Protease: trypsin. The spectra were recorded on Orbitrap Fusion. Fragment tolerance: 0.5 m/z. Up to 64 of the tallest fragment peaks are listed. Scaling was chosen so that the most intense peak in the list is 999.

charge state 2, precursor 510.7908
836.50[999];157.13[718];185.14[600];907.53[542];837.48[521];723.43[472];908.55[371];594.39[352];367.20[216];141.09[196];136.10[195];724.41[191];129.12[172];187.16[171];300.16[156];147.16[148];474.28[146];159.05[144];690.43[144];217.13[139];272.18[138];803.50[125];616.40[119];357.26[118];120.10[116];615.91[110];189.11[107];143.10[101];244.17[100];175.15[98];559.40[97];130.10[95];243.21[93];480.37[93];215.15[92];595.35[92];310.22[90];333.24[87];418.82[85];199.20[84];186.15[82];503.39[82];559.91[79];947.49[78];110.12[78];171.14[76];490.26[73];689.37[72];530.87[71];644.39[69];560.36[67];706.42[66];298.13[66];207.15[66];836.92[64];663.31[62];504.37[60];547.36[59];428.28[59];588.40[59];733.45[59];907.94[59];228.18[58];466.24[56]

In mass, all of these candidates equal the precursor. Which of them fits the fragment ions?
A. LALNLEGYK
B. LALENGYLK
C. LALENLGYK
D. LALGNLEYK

LALENLGYK, listed as C. Counting the matched b and y ions gives 9 for A, 9 for B, 11 for C and 9 for D.

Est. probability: 0.99
Labelled peaks: y1 = 147.16 | y2 = 310.22 | y3 = 367.20 | y4 = 480.37 | y5 = 594.39 | y6 = 723.43 | y7 = 836.50 | y7(2+) = 418.82 | y8 = 907.53 | b2 = 185.14 | y1-H2O = 129.12 | y6-NH3 = 706.42 | a2 = 157.13 | Y immonium = 136.10 | y5 iso1 = 595.35 | y6 iso1 = 724.41